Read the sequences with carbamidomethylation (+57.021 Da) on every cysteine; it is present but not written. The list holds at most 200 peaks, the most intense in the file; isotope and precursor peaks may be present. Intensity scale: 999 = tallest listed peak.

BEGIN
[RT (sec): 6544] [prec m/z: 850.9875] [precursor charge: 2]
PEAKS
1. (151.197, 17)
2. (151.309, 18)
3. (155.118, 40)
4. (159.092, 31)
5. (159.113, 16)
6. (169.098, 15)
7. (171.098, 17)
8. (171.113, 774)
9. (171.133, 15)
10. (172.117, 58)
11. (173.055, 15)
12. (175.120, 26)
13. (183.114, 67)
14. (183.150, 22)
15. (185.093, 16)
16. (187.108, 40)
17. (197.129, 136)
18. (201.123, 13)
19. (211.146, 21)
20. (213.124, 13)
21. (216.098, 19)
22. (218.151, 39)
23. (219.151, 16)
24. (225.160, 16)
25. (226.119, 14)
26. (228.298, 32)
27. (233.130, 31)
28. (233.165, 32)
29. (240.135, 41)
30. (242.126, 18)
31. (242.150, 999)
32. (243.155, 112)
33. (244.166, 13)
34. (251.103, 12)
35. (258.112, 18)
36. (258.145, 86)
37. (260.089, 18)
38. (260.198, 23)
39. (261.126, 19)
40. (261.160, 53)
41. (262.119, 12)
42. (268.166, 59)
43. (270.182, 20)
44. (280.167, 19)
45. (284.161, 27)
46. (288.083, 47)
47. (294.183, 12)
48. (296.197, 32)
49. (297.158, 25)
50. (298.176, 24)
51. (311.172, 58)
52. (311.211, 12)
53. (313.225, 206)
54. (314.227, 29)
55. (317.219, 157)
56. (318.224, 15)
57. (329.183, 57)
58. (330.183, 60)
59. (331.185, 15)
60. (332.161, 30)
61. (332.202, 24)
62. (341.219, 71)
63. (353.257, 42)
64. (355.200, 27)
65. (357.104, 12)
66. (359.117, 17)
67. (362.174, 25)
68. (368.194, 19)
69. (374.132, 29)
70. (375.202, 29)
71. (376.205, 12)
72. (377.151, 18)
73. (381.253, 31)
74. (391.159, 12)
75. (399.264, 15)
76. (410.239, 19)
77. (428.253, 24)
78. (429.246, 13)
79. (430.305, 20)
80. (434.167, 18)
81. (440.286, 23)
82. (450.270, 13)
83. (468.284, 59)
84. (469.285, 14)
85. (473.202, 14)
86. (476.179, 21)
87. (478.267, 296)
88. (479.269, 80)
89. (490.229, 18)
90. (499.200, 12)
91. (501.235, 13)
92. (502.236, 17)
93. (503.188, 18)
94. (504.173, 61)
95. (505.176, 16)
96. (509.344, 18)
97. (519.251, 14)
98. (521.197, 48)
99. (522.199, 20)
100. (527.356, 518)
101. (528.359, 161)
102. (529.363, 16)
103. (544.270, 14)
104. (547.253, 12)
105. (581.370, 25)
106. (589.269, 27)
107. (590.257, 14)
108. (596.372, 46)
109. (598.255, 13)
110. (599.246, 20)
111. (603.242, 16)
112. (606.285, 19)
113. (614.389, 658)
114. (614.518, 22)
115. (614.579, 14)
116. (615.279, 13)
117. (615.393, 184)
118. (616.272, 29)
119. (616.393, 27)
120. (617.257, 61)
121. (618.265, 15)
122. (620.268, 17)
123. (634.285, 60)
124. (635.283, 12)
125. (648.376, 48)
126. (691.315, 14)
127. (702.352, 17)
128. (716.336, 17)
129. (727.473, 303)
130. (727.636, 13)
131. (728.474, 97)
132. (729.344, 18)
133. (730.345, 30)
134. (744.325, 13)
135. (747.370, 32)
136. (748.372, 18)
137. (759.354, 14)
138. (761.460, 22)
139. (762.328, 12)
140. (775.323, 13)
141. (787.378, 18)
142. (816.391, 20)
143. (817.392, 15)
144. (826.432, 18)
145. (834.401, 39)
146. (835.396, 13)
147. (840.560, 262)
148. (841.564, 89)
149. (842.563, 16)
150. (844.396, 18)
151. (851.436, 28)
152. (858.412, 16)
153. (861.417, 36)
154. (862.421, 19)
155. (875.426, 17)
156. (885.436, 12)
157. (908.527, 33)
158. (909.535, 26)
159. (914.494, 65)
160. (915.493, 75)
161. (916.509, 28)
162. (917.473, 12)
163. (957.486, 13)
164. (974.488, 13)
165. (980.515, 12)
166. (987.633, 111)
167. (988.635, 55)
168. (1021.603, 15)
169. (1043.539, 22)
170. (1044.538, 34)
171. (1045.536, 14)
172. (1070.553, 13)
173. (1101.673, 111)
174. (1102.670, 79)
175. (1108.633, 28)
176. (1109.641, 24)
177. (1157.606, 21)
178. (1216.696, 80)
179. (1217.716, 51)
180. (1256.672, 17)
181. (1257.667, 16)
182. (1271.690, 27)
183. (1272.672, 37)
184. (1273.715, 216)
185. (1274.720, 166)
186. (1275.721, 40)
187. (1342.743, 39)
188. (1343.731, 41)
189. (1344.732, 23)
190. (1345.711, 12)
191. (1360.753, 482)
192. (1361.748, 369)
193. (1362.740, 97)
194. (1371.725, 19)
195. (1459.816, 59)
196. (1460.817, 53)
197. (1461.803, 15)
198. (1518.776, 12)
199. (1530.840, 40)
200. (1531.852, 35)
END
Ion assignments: y2 +LK at 260.198; y3 +G at 317.219; y4 +L at 430.305; y5 +P at 527.356; y6 +S at 614.389; y7 +I at 727.473; y8 +L at 840.560; y9 +F at 987.633; y10 +N at 1101.673; y11 +D at 1216.696; y12 +G at 1273.715; y13 +S at 1360.753; y14 +V at 1459.816; b2 +VA at 171.113; b3 +A at 242.150; b4 +V at 341.219; b5 +S at 428.253; b9 at 861.417; b10 +L at 974.488; y6-H2O at 596.372; y13-H2O at 1342.743; y13-NH3 at 1343.731; b5-H2O at 410.239; b11-NH3 at 1070.553; a4 at 313.225; int. VS-CO at 159.113; int. VS-H2O at 169.098; int. GD at 173.055; int. IS-H2O at 183.114; int. PL-CO at 183.150; int. SP at 185.093; int. VS at 187.108; int. IS at 201.123; int. PL at 211.146; int. FL-CO at 233.165; int. AVS-H2O at 240.135; int. AVS at 258.145; int. SGD at 260.089; int. FL at 261.160; int. NF at 262.119; int. PLG at 268.166; int. ISP-H2O at 280.167; int. ISP at 298.176; int. AAVS at 329.183; int. SPLG at 355.200; int. SGDN at 374.132; int. NFL at 375.202; int. PLGL at 381.253; int. GDNF at 434.167; int. DNFL at 490.229; b2 isotope at 172.117; b3 isotope at 243.155; a4 isotope at 314.227; y3 isotope at 318.224; int. NFL isotope at 376.205; y5 isotope at 528.359; y5 2nd isotope at 529.363; y7 isotope at 728.474; y8 isotope at 841.564; y8 2nd isotope at 842.563; b9 isotope at 862.421; y9 isotope at 988.635; y10 isotope at 1102.670; y12 isotope at 1274.720; y12 2nd isotope at 1275.721; y13-NH3 isotope at 1344.732; y13 isotope at 1361.748; y13 2nd isotope at 1362.740; y14 isotope at 1460.817
Interpretation: VAAVSGDNFLISPLGLK
Est. probability: 99%
Formula: C78H129N19O23
Precursor mass error: +5.6 ppm
Cleavages seen: 14 of 16
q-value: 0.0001
Protein match: Serpin domain-containing protein (693100, A0A8R2QXL9)
Residues: 92-108

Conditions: The sample was taken from Bombyx mori. The sample: material: whole animal; time: pupa, day 3 post-pupation; stage: pupa. Protein digestion was performed with trypsin. The spectra come from Orbitrap Exploris 480, and fragmentation was by HCD.